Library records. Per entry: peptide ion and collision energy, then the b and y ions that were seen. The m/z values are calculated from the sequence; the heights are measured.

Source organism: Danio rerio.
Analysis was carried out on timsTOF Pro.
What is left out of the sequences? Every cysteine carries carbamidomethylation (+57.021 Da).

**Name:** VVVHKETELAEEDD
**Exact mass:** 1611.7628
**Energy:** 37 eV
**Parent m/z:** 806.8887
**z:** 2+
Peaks
(249.072,14%) "y2"
(298.213,42%) "b3"
(378.114,99%) "y3"
(435.271,37%) "b4"
(507.157,100%) "y4"
(563.366,40%) "b5"
(578.194,44%) "y5"
(691.278,79%) "y6"
(692.409,55%) "b6"
(793.457,46%) "b7"
(820.321,29%) "y7"
(922.499,86%) "b8"
(1035.583,40%) "b9"
(1050.411,9%) "y9"
(1106.620,10%) "b10"
(1178.506,19%) "y10"
(1235.663,9%) "b11"
(1315.565,43%) "y11"
//

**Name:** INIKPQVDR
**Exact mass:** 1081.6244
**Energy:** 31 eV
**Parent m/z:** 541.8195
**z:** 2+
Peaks
(228.134,11%) "b2"
(290.146,2%) "y2"
(341.218,12%) "b3"
(389.214,5%) "y3"
(469.313,4%) "b4"
(517.273,10%) "y4"
(566.366,2%) "b5"
(614.326,100%) "y5"
(742.421,11%) "y6"
(855.505,3%) "y7"
(908.520,2%) "b8"
(969.548,1%) "y8"
//

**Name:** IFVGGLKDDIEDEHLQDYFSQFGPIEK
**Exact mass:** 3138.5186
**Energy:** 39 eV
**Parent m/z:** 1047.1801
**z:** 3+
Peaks
(261.160,72%) "b2"
(276.155,38%) "y2"
(474.271,100%) "b5"
(486.292,62%) "y4"
(543.314,61%) "y5"
(715.450,43%) "b7"
(784.883,71%) "b14++"
(786.391,71%) "y13++"
(830.477,28%) "b8"
(841.425,52%) "b15++"
(854.920,35%) "y14++"
(905.473,17%) "y8"
(919.441,38%) "y15++"
(962.968,35%) "b17++"
(976.955,36%) "y16++"
(1044.500,14%) "b18++"
(1118.034,39%) "b19++"
(1440.190,58%) "y25++"
//

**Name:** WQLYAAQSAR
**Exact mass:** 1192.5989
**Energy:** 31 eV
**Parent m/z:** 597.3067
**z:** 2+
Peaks
(315.145,88%) "b2"
(333.188,96%) "y3"
(428.229,66%) "b3"
(461.247,74%) "y4"
(532.284,52%) "y5"
(603.321,100%) "y6"
(766.384,66%) "y7"
(879.468,56%) "y8"
(948.457,14%) "b8"
(1007.527,12%) "y9"
//

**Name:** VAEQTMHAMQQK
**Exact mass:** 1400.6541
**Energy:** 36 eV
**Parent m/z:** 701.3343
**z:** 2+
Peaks
(275.171,64%) "y2"
(300.155,100%) "b3"
(403.230,49%) "y3"
(428.214,64%) "b4"
(529.262,62%) "b5"
(534.270,26%) "y4"
(605.308,13%) "y5"
(660.302,47%) "b6"
(742.366,25%) "y6"
(797.361,88%) "b7"
(868.398,24%) "b8"
(873.407,40%) "y7"
(974.455,13%) "y8"
(999.439,25%) "b9"
(1102.513,22%) "y9"
(1127.497,34%) "b10"
(1231.556,47%) "y10"
(1255.556,49%) "b11"
//

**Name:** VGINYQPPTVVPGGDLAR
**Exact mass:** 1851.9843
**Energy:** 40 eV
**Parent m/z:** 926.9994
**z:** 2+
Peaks
(359.240,66%) "y3"
(384.224,36%) "b4"
(474.267,66%) "y4"
(675.346,37%) "b6"
(685.363,100%) "y7"
(1081.600,12%) "y11"
(1178.653,60%) "y12"
//

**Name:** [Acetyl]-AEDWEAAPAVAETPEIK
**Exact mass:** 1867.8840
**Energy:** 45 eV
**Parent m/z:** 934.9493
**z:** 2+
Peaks
(114.055,19%) "b1"
(243.098,13%) "b2"
(260.197,5%) "y2"
(358.124,69%) "b3"
(486.292,44%) "y4"
(544.204,88%) "b4"
(587.340,39%) "y5"
(673.246,100%) "b5"
(716.383,12%) "y6"
(744.284,52%) "b6"
(787.420,32%) "y7"
(815.321,29%) "b7"
(886.488,11%) "y8"
(957.525,17%) "y9"
(1054.578,69%) "y10"
(1125.615,7%) "y11"
(1196.652,20%) "y12"
(1325.695,31%) "y13"
//

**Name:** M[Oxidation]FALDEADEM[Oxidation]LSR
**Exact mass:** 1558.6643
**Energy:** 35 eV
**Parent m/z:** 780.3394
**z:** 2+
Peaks
(295.111,66%) "b2"
(366.148,50%) "b3"
(375.235,68%) "y3"
(479.232,65%) "b4"
(522.270,95%) "y4"
(594.259,12%) "b5"
(651.313,38%) "y5"
(723.302,73%) "b6"
(766.340,70%) "y6"
(794.339,12%) "b7"
(837.377,100%) "y7"
(909.366,58%) "b8"
(966.420,12%) "y8"
(1081.447,51%) "y9"
(1194.531,14%) "y10"
(1265.568,42%) "y11"
//

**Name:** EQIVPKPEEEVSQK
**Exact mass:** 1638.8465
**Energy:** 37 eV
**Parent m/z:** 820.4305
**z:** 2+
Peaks
(258.108,73%) "b2"
(362.203,14%) "y3"
(371.193,100%) "b3"
(461.272,14%) "y4"
(470.261,13%) "b4"
(590.314,18%) "y5"
(719.357,23%) "y6"
(848.400,13%) "y7"
(945.452,5%) "y8"
(1073.547,17%) "y9"
(1170.600,6%) "y10"
(1269.668,26%) "y11"
(1382.753,23%) "y12"
//

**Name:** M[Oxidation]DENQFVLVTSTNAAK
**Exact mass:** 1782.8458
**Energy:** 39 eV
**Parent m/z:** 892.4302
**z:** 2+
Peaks
(218.150,35%) "y2"
(263.070,79%) "b2"
(289.187,63%) "y3"
(392.112,94%) "b3"
(403.230,59%) "y4"
(504.278,46%) "y5"
(506.155,76%) "b4"
(591.310,21%) "y6"
(634.214,54%) "b5"
(692.357,94%) "y7"
(781.282,51%) "b6"
(791.426,100%) "y8"
(880.351,33%) "b7"
(904.510,73%) "y9"
(993.435,30%) "b8"
(1003.578,32%) "y10"
(1092.503,14%) "b9"
(1150.647,59%) "y11"
(1193.551,14%) "b10"
(1280.583,17%) "b11"
//